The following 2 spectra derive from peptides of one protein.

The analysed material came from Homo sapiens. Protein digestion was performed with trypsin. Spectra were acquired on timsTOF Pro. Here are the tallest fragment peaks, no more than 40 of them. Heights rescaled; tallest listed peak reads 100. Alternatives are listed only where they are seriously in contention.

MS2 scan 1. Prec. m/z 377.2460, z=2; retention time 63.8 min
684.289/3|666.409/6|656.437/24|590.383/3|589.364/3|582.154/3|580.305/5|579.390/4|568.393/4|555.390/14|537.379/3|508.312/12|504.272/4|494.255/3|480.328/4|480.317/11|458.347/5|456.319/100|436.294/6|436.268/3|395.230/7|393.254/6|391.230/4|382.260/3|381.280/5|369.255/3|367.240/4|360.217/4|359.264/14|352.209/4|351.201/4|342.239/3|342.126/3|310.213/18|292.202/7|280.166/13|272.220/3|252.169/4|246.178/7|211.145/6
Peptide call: PTVPLVK - 0.99
Ion assignments: 246.178: y(2), 359.264: y(3), 456.319: y(4), 555.390: y(5), 656.437: y(6), 395.230: b(4), 508.312: b(5), 342.239: y(3)-NH3, 280.166: b(3)-H2O, 589.364: b(6)-H2O, 480.317: a(5), 211.145: int(PL), 310.213: int(VPL)

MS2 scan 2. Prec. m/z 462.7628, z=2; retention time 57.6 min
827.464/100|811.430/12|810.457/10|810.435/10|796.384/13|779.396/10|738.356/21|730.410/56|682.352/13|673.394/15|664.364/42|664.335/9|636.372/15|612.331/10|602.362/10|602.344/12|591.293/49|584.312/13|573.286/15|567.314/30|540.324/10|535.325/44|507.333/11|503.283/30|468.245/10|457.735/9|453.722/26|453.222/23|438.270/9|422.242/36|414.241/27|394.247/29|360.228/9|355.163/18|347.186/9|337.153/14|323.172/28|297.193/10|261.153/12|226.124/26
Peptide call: PPGAVLENK - 0.99
Ion assignments: 261.153: y(2), 503.283: y(4), 602.344: y(5), 673.394: y(6), 730.410: y(7), 827.464: y(8), 414.241: y(8)^2+, 323.172: b(4), 422.242: b(5), 535.325: b(6), 664.364: b(7), 810.435: y(8)-NH3, 394.247: a(5), 507.333: a(6), 636.372: a(7), 438.270: int(PGAVL), 567.314: int(PGAVLE)

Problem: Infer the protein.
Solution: UTP--glucose-1-phosphate uridylyltransferase (UGP2, Q16851).

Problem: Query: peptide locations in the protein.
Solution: PTVPLVK (425-431), PPGAVLENK (489-497).

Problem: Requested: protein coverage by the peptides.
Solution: They cover 3% of the protein, 16 of its 508 residues.